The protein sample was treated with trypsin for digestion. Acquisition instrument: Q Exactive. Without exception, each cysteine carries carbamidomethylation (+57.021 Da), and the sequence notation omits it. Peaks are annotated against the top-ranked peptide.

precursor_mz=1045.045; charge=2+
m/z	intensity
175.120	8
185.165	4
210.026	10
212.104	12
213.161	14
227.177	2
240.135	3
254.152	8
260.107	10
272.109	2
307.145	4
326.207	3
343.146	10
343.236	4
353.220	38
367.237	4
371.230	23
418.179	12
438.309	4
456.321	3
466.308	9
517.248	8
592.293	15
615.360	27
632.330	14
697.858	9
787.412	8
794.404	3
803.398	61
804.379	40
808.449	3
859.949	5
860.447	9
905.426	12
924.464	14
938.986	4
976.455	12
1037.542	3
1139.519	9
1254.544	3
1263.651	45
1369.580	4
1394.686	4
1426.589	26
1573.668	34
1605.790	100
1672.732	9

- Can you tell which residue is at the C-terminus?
  Arginine, i.e. R.

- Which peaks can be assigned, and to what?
  175.120 → y1 +R
615.360 → y7
787.412 → y9 +GD
924.464 → y10 +H
1037.542 → y11 +I
1263.651 → y13 +PE
632.330 → y13²⁺
1394.686 → y14 +M
697.858 → y14²⁺
1605.790 → y16 +PN
803.398 → y16²⁺
859.949 → y17²⁺ +I
938.986 → y19²⁺ +GT
213.161 → b2 +IV
371.230 → b4 +GT
353.220 → b4-H2O
466.308 → b5-H2O
808.449 → b8-H2O
185.165 → a2
343.236 → a4
212.104 → internal-PN
343.146 → internal-PNM
860.447 → y17²⁺ 13C

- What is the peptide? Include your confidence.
    IVGTIPNMPEIHGDGAGVGVR [secure, 99%]

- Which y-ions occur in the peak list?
  y1, y7, y9, y10, y11, y13, y14, y16, y17 and y19.

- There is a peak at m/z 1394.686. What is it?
  At m/z 1394.686: y14, corresponding to the last 14 residues (MPEIHGDGAGVGVR), charge 1+.

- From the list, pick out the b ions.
  b2 and b4.

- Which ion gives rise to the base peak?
  m/z 1605.790 is y16: the last 16 residues (PNMPEIHGDGAGVGVR), charge 1+.